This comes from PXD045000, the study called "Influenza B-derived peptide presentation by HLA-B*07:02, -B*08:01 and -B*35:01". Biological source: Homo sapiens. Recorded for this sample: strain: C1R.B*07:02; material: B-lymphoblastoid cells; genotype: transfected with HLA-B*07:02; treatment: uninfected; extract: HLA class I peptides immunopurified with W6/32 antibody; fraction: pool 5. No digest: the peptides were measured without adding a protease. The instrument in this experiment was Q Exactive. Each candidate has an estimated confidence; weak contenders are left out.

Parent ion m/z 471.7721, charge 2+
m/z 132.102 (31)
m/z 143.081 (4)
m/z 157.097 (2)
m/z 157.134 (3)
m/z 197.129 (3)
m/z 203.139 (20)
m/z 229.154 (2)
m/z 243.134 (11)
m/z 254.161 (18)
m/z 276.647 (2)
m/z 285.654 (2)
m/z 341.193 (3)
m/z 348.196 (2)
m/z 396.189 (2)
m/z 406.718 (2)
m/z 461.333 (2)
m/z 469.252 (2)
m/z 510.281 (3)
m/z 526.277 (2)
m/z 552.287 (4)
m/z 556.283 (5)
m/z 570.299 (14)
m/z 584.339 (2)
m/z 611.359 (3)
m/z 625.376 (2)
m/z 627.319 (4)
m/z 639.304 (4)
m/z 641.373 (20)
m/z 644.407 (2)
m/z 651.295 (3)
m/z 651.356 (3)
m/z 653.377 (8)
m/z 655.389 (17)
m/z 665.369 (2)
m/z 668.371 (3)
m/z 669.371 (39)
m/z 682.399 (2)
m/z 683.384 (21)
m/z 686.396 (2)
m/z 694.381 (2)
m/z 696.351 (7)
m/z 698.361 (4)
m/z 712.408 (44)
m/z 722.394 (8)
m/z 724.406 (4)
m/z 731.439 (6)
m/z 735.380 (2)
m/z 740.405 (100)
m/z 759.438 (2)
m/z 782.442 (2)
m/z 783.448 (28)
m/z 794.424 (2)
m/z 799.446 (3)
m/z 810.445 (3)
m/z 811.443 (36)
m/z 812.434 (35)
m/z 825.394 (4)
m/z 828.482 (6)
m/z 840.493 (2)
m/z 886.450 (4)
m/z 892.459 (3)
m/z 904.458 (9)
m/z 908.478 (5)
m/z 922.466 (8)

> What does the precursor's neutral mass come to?
Using (m/z − 1.00728) × 2, the mass is 941.530 Da.

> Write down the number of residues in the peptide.
The peptide has 10 residues.

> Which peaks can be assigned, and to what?
132.102 y1 +L; 203.139 y2 +A; 341.193 b3 +SPR; 469.252 b5 +AG; 556.283 b6 +S; 669.371 b7 +L; 740.405 b8 +A; 811.443 b9 +A; 584.339 y7-H2O; 651.356 b7-H2O; 722.394 b8-H2O; 157.097 a2; 641.373 a7; 712.408 a8; 783.448 a9; 143.081 internal-AA; 254.161 internal-PR

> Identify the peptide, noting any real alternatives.
SPRAGSLAAL, near certain

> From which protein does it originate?
Smoothelin (SMTN, P53814), residues 729 to 738.

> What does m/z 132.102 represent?
m/z 132.102, ion y1, the last residue (L), charge 1+.

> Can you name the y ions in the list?
y1 and y2.

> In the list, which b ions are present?
b3, b5, b6, b7, b8 and b9.